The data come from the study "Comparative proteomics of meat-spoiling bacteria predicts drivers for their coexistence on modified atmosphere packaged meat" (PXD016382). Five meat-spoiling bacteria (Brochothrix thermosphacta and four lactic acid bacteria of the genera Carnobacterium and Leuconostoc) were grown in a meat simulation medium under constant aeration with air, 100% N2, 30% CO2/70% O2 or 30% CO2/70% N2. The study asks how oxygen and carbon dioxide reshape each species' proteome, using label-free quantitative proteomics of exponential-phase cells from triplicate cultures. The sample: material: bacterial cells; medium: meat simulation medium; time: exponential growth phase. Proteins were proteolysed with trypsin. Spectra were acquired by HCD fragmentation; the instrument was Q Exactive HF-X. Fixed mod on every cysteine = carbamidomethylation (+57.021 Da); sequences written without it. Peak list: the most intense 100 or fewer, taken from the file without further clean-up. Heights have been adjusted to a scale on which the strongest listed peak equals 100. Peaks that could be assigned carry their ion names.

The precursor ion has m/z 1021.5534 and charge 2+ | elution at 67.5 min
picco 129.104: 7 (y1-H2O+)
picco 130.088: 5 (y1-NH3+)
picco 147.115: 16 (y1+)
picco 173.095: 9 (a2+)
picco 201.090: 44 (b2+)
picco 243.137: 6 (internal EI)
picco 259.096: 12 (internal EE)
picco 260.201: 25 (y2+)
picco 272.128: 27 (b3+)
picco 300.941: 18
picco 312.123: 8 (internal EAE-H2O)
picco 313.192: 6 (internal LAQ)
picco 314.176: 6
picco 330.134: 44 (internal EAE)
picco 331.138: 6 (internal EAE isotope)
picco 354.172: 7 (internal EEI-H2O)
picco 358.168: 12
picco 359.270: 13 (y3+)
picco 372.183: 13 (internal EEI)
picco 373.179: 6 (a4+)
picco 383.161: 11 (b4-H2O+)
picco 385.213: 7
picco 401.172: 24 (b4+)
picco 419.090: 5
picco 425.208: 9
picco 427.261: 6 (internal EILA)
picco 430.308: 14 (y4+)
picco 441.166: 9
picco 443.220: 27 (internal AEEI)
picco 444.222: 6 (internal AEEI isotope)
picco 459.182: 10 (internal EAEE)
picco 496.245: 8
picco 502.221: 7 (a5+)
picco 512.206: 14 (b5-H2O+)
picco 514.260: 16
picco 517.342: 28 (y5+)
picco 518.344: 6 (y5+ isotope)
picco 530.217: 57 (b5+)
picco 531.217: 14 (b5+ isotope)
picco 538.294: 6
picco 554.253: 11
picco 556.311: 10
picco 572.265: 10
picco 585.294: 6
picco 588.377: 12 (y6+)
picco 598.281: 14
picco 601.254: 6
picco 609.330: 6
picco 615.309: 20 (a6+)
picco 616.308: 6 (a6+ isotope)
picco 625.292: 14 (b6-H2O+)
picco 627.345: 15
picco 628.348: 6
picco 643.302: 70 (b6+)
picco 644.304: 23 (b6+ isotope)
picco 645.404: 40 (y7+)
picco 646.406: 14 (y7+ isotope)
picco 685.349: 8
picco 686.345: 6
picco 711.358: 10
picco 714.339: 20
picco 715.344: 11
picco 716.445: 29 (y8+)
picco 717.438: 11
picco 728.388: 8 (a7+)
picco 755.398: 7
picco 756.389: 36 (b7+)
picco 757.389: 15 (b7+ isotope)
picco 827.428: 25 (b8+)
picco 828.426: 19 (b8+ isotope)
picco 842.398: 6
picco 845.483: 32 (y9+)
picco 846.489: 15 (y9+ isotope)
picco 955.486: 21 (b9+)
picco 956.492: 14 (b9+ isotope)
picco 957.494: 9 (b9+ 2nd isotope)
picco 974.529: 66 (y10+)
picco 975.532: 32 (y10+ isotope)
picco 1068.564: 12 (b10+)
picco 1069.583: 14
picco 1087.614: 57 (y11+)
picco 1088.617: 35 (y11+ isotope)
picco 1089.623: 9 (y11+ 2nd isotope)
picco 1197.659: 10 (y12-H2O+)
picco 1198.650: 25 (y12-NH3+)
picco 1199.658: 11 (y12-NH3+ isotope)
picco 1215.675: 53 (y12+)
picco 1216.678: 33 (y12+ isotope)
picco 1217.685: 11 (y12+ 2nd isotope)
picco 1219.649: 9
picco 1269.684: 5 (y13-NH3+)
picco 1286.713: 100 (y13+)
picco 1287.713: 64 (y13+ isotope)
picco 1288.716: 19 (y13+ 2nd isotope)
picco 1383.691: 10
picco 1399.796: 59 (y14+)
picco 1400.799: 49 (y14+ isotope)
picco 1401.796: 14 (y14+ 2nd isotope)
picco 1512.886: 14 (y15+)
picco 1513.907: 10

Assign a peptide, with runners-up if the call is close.
AEAEEILAQLEEAGASAVIK, probability 0.99

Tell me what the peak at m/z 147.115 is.
The signal at m/z 147.115 is annotated y1+: the last residue (K), charge 1+.

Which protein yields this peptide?
Large ribosomal subunit protein bL12 (rplL, A0A1D2L462, Brochothrix thermosphacta), residues 101 to 120.

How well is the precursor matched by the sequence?
Theoretical m/z = 1021.5362, thus error = +16.8 ppm.

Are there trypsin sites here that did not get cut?
Missed cleavages: none.